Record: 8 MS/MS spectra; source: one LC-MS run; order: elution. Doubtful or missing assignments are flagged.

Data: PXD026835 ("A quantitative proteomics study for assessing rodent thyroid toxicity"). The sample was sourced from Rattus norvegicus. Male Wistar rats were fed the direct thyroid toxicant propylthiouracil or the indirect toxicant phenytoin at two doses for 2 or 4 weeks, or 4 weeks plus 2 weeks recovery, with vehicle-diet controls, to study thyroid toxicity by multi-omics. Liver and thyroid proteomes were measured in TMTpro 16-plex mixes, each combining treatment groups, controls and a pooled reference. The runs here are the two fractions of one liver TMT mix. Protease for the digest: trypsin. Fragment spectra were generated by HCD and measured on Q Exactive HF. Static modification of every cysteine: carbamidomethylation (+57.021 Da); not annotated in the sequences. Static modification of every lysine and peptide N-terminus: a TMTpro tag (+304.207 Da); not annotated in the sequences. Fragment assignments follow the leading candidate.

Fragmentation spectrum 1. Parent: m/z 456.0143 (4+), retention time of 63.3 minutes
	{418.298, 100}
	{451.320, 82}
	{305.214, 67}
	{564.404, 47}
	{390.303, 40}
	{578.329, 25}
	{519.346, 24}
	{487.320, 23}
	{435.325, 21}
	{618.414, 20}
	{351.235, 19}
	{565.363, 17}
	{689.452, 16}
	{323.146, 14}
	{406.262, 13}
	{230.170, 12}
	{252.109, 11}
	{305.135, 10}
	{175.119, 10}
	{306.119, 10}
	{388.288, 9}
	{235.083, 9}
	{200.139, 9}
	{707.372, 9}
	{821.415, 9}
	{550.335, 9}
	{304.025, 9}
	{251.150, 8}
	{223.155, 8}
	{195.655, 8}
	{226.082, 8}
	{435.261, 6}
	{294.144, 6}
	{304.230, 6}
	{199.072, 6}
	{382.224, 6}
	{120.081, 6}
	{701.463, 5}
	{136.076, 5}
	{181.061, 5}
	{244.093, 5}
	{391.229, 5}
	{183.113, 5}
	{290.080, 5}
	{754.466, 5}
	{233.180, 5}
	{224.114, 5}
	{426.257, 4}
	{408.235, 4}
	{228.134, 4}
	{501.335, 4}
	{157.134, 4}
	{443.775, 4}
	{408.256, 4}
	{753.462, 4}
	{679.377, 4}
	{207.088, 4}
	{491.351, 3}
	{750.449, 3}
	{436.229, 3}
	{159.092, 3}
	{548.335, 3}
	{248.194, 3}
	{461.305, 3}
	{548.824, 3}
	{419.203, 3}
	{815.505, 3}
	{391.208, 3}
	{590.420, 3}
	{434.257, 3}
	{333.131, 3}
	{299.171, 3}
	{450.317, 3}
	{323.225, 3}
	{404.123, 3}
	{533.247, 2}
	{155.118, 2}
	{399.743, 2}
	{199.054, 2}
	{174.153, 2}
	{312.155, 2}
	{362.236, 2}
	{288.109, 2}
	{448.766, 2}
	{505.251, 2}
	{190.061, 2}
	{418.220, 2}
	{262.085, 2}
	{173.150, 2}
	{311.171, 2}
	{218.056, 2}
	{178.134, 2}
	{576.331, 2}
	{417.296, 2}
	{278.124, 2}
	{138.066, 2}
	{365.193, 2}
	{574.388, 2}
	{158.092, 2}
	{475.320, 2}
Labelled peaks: 451.320 = y1; 564.404 = y2; 701.463 = y3; 351.235 = y3++; 815.505 = y4; 408.256 = y4++; 443.775 = y5++; 418.298 = b1; 578.329 = b2; 707.372 = b3; 821.415 = b4; 399.743 = y4-NH3++; 435.261 = y5-NH3++; 548.824 = y7-NH3++; 390.303 = a1; 550.335 = a2; 679.377 = a3; 200.139 = int(NI-CO); 223.155 = int(HL-CO); 224.114 = int(NH-CO); 226.082 = int(EN-H2O); 228.134 = int(NI); 244.093 = int(EN); 251.150 = int(HL); 252.109 = int(NH); 262.085 = int(CE-CO); 290.080 = int(CE); 299.171 = int(NIA); 323.146 = int(ANH); 365.193 = int(NHL); 404.123 = int(CEN); 436.229 = int(IANH); 305.214 = whole tag
Ranked matches:
1) LCENIANHLK isolated at M+1 (prob. 99%)

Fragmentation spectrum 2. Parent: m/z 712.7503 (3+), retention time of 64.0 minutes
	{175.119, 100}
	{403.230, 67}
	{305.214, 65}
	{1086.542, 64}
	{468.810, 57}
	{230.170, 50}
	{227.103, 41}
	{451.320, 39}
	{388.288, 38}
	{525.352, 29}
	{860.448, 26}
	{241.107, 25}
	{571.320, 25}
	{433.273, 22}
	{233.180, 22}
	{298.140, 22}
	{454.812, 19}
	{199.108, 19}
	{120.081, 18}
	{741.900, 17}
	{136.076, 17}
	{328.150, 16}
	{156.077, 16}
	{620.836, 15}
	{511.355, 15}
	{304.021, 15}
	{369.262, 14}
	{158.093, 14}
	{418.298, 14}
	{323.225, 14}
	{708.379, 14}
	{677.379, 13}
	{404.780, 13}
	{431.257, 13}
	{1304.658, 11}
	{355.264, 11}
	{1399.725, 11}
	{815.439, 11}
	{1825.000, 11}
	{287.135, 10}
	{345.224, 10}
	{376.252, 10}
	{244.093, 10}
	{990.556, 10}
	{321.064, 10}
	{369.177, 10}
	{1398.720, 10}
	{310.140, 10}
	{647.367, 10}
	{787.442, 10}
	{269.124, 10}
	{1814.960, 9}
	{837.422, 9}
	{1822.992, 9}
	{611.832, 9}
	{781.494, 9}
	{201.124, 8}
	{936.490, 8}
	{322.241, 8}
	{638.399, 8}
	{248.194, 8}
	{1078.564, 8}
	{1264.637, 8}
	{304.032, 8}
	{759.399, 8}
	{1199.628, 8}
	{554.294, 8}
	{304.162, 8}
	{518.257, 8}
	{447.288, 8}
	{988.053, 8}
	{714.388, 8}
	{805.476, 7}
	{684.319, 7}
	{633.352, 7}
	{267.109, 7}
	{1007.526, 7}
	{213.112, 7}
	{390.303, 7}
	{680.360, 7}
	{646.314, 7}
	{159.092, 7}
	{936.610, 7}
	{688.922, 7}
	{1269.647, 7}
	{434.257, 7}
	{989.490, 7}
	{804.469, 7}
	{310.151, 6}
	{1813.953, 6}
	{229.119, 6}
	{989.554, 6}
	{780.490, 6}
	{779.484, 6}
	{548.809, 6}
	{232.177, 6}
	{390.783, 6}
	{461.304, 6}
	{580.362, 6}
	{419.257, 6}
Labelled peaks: 175.119 = y1; 304.162 = y2; 403.230 = y3; 518.257 = y4; 646.314 = y5; 759.399 = y6; 860.448 = y7; 989.490 = y8; 1086.542 = y9; 1199.628 = y10; 1398.720 = y12; 369.262 = b1++; 404.780 = b2++; 936.610 = b3; 468.810 = b3++; 525.352 = b4++; 638.399 = b6++; 688.922 = b7++; 158.093 = y1-NH3; 287.135 = y2-NH3; 310.140 = int(PET-H2O); 328.150 = int(PET); 684.319 = int(PETIQD); 305.214 = whole tag; 1399.725 = y12 M+1
Ranked matches:
1) KAQLPETIQDVER isolated at M+1 (prob. 99%)

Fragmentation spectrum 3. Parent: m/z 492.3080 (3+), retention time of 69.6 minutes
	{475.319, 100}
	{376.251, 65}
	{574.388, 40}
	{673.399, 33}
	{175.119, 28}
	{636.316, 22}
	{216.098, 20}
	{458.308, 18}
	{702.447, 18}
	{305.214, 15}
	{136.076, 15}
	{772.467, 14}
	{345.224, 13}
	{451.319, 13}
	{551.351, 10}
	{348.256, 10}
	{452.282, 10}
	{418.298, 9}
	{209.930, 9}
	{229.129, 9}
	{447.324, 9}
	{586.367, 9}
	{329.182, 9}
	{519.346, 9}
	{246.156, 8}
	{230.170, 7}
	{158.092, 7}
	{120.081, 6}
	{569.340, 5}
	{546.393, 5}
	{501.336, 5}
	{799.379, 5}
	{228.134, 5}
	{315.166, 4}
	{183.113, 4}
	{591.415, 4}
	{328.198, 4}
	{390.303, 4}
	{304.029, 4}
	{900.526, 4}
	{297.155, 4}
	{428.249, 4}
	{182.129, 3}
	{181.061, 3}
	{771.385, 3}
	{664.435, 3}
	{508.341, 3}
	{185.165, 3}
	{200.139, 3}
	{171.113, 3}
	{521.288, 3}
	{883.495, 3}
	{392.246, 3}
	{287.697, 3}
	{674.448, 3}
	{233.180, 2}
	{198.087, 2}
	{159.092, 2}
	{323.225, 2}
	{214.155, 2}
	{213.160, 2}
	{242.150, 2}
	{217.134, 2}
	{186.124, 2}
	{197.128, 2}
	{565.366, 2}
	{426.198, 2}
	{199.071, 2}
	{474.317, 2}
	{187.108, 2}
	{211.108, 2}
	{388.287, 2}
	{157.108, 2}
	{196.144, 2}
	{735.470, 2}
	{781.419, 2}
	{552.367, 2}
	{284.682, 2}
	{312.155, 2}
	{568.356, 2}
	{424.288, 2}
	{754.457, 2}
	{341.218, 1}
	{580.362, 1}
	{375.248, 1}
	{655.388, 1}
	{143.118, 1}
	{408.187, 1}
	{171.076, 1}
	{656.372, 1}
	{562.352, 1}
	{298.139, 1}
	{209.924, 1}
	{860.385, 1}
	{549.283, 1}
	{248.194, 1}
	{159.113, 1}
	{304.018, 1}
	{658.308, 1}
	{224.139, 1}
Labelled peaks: 175.119 = y1; 246.156 = y2; 345.224 = y3; 458.308 = y4; 586.367 = y5; 673.399 = y6; 772.467 = y7; 900.526 = y8; 376.251 = b1; 475.319 = b2; 574.388 = b3; 702.447 = b4; 157.108 = y1-H2O; 158.092 = y1-NH3; 229.129 = y2-NH3; 328.198 = y3-NH3; 569.340 = y5-NH3; 655.388 = y6-H2O; 656.372 = y6-NH3; 754.457 = y7-H2O; 883.495 = y8-NH3; 348.256 = a1; 447.324 = a2; 546.393 = a3; 674.448 = a4; 143.118 = int(VA-CO); 159.113 = int(VS-CO); 171.113 = int(VA); 185.165 = int(IV-CO); 187.108 = int(VS); 198.087 = int(SQ-H2O); 200.139 = int(VQ-CO); 213.160 = int(IV); 214.155 = int(QI-CO); 216.098 = int(SQ); 228.134 = int(VQ); 242.150 = int(QI); 297.155 = int(QVS-H2O); 315.166 = int(QVS); 329.182 = int(SQI); 341.218 = int(QIV); 428.249 = int(VSQI); 305.214 = whole tag
Ranked matches:
1) AVVQVSQIVAR isolated at M+1 (prob. 99%)

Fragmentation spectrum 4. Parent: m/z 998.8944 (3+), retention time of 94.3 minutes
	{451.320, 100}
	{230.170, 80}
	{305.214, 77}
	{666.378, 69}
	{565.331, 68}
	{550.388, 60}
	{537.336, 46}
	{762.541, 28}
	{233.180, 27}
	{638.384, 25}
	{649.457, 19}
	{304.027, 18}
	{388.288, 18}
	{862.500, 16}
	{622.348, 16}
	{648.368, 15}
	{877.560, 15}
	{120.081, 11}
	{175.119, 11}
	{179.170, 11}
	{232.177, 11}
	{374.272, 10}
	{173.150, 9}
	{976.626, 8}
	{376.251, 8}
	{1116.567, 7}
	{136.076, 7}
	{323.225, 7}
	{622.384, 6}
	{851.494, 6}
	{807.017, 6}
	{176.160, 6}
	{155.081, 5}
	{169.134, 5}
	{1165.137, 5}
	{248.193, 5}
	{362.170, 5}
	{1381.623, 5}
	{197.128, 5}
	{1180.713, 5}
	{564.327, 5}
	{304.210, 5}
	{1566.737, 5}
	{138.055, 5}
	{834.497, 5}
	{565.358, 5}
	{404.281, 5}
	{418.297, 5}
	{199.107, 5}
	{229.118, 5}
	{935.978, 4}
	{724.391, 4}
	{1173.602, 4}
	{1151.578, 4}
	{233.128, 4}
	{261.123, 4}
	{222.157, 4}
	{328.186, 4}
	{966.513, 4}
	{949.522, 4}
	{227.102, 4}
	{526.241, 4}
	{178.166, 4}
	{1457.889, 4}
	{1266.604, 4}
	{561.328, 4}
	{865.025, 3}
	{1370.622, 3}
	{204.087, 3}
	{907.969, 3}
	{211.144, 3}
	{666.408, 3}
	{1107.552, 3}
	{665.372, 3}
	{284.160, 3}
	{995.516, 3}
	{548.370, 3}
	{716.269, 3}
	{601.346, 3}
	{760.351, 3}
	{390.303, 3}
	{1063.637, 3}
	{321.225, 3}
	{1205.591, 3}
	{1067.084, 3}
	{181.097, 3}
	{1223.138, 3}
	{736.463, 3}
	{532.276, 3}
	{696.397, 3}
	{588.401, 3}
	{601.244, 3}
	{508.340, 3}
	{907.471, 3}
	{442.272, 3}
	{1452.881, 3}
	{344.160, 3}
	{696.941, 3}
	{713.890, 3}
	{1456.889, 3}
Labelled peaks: 451.320 = y1; 550.388 = y2; 649.457 = y3; 762.541 = y4; 877.560 = y5; 976.626 = y6; 1180.713 = y8; 807.017 = y9++; 565.331 = b2; 666.378 = b3; 862.500 = b5; 949.522 = b6; 1151.578 = b8; 1266.604 = b9; 1381.623 = b10; 907.471 = b11++; 935.978 = b12++; 1116.567 = b15++; 648.368 = b3-H2O; 1107.552 = b15-H2O++; 374.272 = a1; 537.336 = a2; 638.384 = a3; 834.497 = a5; 169.134 = int(PV-CO); 181.097 = int(TP-H2O); 197.128 = int(PV); 199.107 = int(TP); 229.118 = int(DL); 284.160 = int(PVS); 328.186 = int(VDL); 344.160 = int(YTP-H2O); 362.170 = int(YTP); 601.244 = int(PVSSDD); 736.463 = int(KGFV); 120.081 = imm(F); 136.076 = imm(Y); 305.214 = whole tag; 907.969 = b11++ M+1
Ranked matches:
1) PYTPVSSDDDKGFVDLVVK isolated at M+1 (prob. 90%)

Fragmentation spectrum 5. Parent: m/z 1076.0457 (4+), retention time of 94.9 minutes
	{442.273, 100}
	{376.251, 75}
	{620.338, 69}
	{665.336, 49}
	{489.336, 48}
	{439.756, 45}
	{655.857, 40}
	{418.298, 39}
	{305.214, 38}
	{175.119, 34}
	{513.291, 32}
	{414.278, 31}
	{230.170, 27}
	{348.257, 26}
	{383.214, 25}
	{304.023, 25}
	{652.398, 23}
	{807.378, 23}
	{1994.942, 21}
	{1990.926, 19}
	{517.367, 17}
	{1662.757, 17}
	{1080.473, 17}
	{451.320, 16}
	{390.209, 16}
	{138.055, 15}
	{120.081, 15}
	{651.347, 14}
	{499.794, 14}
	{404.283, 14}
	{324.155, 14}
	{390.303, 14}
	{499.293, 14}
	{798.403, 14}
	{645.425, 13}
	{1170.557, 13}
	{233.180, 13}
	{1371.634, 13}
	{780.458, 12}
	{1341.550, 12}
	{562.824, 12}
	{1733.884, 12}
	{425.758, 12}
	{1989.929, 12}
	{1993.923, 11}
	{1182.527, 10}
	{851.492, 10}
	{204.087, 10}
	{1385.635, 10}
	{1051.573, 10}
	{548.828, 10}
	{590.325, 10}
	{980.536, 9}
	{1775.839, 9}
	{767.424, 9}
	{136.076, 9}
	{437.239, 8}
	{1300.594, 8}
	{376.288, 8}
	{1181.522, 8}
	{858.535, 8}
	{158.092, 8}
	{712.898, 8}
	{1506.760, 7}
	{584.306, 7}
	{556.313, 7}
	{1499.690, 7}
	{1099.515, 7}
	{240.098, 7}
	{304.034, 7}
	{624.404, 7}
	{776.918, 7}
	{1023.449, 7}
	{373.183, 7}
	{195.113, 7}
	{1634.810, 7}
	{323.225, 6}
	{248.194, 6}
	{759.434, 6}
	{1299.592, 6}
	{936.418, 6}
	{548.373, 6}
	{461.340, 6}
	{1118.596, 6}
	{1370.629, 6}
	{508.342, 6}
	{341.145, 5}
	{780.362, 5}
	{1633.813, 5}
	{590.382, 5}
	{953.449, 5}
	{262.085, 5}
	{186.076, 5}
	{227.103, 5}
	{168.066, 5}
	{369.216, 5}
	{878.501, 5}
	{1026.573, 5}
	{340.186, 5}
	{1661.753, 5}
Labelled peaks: 175.119 = y1; 390.209 = y3; 590.325 = y5; 807.378 = y7; 936.418 = y8; 1023.449 = y9; 1080.473 = y10; 1181.522 = y11; 1341.550 = y12; 442.273 = b1; 383.214 = b4++; 878.501 = b5; 439.756 = b5++; 513.291 = b6++; 562.824 = b7++; 620.338 = b8++; 655.857 = b9++; 776.918 = b11++; 158.092 = y1-NH3; 373.183 = y3-NH3; 414.278 = a1; 324.155 = int(PPE); 340.186 = int(PEL); 341.145 = int(PDQ); 437.239 = int(PPEL); 584.306 = int(PPELF); 120.081 = imm(F); 305.214 = whole tag; 1182.527 = y11 M+1
Ranked matches:
1) HPPELFVDALEQQAQARPDQVALVCTGSEGCSITNR isolated at M+3 (prob. 80%)
2) other (prob. 20%)

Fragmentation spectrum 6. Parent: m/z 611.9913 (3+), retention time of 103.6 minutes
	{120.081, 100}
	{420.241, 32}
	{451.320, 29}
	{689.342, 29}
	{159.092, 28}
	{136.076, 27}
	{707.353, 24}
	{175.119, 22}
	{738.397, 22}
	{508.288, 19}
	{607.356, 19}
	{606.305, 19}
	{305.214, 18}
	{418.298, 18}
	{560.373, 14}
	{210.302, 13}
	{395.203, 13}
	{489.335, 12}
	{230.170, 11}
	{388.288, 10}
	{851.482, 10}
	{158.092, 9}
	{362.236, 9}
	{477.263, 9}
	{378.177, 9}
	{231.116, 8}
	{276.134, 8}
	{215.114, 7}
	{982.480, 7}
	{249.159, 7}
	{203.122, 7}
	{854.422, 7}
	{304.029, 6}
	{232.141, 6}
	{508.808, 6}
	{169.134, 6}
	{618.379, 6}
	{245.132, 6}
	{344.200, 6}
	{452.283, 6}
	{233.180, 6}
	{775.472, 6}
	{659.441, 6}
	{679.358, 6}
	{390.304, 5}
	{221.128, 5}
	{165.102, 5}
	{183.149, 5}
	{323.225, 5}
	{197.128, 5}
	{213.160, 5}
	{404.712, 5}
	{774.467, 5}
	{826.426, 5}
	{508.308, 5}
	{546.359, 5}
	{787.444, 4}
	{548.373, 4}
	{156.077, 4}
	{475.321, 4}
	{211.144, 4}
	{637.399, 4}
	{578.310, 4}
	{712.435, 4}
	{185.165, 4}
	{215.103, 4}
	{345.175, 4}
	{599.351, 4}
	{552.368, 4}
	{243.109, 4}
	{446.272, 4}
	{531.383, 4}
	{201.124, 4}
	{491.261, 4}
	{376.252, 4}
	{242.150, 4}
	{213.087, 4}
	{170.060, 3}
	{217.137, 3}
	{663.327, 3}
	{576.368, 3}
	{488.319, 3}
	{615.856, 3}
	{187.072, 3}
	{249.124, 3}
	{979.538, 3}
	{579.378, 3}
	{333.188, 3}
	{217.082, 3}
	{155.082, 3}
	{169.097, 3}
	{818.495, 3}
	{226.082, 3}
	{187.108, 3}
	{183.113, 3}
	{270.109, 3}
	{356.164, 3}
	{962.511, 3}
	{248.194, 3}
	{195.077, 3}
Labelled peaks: 175.119 = y1; 232.141 = y2; 395.203 = y3; 508.288 = y4; 607.356 = y5; 738.397 = y6; 851.482 = y7; 979.538 = y8; 420.241 = b1; 477.263 = b2; 606.305 = b3; 707.353 = b4; 854.422 = b5; 982.480 = b6; 158.092 = y1-NH3; 215.114 = y2-NH3; 378.177 = y3-NH3; 491.261 = y4-NH3; 962.511 = y8-NH3; 689.342 = b4-H2O; 578.310 = a3; 679.358 = a4; 826.426 = a5; 185.165 = int(VL-CO); 187.072 = int(GE); 203.122 = int(MV-CO); 213.160 = int(VL); 217.137 = int(LM-CO); 221.128 = int(TF-CO); 231.116 = int(MV); 242.150 = int(QL); 245.132 = int(LM); 249.124 = int(TF); 276.134 = int(FQ); 344.200 = int(LMV); 120.081 = imm(F); 136.076 = imm(Y); 305.214 = whole tag
Ranked matches:
1) N[+0.9840]GETFQLMVLYGR isolated at M+1 (prob. 90%)

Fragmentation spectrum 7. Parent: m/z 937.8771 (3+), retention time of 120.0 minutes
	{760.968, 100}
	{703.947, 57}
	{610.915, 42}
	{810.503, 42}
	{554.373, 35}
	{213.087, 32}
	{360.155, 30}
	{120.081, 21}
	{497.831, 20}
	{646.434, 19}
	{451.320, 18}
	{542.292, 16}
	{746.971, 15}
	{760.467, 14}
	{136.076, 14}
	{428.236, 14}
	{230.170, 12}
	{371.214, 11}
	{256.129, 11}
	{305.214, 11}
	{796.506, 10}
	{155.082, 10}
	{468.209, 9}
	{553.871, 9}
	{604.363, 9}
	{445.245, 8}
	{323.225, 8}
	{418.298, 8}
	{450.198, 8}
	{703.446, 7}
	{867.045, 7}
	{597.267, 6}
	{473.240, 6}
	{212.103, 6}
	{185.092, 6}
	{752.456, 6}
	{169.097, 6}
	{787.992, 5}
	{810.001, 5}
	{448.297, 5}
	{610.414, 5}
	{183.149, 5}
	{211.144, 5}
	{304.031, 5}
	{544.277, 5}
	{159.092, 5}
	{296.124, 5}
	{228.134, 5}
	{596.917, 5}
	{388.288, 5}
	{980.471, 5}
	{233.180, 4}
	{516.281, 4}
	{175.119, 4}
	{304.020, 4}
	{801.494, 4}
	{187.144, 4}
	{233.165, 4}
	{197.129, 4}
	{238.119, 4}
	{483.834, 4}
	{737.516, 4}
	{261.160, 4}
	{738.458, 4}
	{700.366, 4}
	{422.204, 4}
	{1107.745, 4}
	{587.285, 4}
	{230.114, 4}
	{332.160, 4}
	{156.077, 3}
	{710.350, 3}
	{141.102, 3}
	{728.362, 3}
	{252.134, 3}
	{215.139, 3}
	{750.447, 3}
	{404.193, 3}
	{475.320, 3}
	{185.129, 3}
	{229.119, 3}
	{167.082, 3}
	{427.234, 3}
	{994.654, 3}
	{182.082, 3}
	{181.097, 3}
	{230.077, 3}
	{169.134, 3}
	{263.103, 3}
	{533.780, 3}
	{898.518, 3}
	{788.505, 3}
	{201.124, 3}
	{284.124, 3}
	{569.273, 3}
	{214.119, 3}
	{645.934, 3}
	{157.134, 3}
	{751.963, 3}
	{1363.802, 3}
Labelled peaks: 182.082 = y1; 980.471 = y9; 737.516 = b1; 448.297 = b3++; 994.654 = b4; 497.831 = b4++; 1107.745 = b5; 554.373 = b5++; 610.915 = b6++; 646.434 = b7++; 703.947 = b8++; 760.968 = b9++; 810.503 = b10++; 867.045 = b11++; 751.963 = b9-H2O++; 752.456 = b9-NH3++; 801.494 = b10-H2O++; 155.082 = int(PG); 157.134 = int(LA-CO); 169.134 = int(VP-CO); 185.092 = int(PD-CO); 185.129 = int(LA); 197.129 = int(VP); 201.124 = int(TV); 213.087 = int(PD); 214.119 = int(NV); 230.077 = int(DN); 233.165 = int(FL-CO); 238.119 = int(PGT-H2O); 256.129 = int(PGT); 261.160 = int(FL); 263.103 = int(DF); 360.155 = int(PDF); 468.209 = int(PGTPD); 473.240 = int(PDFL); 544.277 = int(PDFLA); 120.081 = imm(F); 136.076 = imm(Y); 305.214 = whole tag
Ranked matches:
1) KGTVLLADNVIVPGTPDFLAY (prob. 99%)

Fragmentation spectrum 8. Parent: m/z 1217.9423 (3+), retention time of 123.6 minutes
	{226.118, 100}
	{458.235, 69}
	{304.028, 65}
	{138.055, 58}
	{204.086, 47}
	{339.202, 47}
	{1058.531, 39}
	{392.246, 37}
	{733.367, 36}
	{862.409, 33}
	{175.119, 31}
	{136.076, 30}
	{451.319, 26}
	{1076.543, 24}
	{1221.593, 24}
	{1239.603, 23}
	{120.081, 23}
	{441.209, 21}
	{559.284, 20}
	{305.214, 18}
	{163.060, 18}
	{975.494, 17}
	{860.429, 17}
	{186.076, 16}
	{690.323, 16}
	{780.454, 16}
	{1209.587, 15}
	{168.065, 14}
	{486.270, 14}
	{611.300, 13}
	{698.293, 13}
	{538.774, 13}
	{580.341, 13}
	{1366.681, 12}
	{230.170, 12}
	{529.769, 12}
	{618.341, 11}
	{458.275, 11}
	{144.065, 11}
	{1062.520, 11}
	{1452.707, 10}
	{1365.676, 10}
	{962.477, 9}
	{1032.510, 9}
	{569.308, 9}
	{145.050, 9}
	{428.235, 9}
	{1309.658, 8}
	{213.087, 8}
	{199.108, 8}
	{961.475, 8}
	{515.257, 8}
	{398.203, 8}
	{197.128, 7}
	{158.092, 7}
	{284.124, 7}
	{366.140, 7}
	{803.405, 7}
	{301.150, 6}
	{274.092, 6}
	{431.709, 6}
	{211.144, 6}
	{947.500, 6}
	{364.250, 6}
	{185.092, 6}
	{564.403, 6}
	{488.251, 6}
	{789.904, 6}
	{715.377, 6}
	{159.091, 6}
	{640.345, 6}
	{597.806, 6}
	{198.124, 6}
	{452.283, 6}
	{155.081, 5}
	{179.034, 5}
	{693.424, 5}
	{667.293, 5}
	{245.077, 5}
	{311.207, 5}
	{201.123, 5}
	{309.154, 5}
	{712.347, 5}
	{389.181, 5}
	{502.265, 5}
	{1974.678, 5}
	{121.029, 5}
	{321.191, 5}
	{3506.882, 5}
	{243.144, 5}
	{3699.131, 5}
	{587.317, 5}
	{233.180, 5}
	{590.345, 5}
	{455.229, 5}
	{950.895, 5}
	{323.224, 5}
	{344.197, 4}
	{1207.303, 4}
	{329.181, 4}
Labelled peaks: 175.119 = y1; 458.235 = y4; 559.284 = y5; 690.323 = y6; 803.405 = y7; 860.429 = y8; 961.475 = y9; 1062.520 = y10; 1209.587 = y11; 1365.676 = y13; 1452.707 = y14; 392.246 = b1; 618.341 = b3; 733.367 = b4; 862.409 = b5; 975.494 = b6; 1076.543 = b7; 1239.603 = b8; 158.092 = y1-NH3; 441.209 = y4-NH3; 1058.531 = b7-H2O; 1221.593 = b8-H2O; 364.250 = a1; 590.345 = a3; 947.500 = a6; 284.124 = int(PGE); 339.202 = int(PQL); 389.181 = int(YPQ); 486.270 = int(PQLF); 502.265 = int(YPQL); 587.317 = int(PQLFT); 120.081 = imm(F); 136.076 = imm(Y); 305.214 = whole tag; 962.477 = y9 M+1; 1366.681 = y13 M+1
Ranked matches:
1) SPEDELTYPQLFTAGMLSGVFTTGIMTPGER isolated at M+2 (prob. 99%)